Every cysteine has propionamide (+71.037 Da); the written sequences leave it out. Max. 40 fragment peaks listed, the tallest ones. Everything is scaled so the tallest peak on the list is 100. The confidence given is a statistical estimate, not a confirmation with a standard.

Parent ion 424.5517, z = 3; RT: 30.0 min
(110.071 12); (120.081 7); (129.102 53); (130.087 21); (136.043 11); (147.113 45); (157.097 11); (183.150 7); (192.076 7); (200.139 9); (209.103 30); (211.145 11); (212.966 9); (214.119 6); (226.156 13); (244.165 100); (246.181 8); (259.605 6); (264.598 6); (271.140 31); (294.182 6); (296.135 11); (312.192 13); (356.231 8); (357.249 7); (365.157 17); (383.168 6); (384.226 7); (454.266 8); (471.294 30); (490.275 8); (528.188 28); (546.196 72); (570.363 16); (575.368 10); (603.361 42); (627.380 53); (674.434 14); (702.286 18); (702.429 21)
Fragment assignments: nothing assigned
Proposed sequence: unknown
Neutral mass: 1270.633 Da

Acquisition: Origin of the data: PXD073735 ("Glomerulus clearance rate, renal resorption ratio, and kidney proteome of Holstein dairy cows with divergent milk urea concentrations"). organism=Bos taurus. The sample: strain: German Holstein; material: kidney cortex and medulla; medium: total mixed ration, 15% crude protein. The protease used was trypsin. Analysis was carried out on Q Exactive HF.